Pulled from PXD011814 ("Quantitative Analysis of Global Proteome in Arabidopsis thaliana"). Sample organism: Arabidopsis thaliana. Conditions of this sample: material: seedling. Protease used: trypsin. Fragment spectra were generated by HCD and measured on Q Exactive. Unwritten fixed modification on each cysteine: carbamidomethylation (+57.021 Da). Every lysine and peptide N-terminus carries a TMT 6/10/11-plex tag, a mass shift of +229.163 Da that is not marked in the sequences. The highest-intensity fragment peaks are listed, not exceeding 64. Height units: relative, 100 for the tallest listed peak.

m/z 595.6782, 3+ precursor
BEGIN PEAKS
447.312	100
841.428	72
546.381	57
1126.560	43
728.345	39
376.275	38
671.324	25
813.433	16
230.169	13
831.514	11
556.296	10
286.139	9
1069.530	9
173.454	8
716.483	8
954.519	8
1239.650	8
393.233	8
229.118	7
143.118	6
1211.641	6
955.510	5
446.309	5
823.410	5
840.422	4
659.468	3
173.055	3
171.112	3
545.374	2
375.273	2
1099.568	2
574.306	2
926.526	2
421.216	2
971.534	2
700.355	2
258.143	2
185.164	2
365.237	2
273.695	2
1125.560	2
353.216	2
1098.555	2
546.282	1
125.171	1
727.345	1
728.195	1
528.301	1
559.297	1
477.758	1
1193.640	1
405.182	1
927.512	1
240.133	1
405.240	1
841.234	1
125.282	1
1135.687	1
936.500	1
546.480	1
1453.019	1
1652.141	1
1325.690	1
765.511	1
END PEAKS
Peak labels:
376.275,y1 +K
447.312,y2 +A
546.381,y3 +V
273.695,y3^2
659.468,y4 +L
716.483,y5 +G
831.514,y6 +D
393.233,b1 +Y
556.296,b2 +Y
671.324,b3 +N(deam)
728.345,b4 +G
841.428,b5 +L
954.519,b6 +I
1069.530,b7 +D
1126.560,b8 +G
1239.650,b9 +L
823.410,b5-H2O
936.500,b6-H2O
365.237,a1
528.301,a2
813.433,a5
143.118,int(GL-CO)
171.112,int(GL)
173.055,int(N(deam)G)
229.118,int(ID)
286.139,int(N(deam)GL)
230.169,cleaved tag
Ranking:
1. YYN(deam)GLIDGLVAK (high)
Molecular formula: C78[13C]8H135N15[15N]2O23; Calculated monoisotopic mass: 1784.0126 Da; Bonds covered: 11 of 11; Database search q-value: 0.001; Neutral mass: 1784.013 Da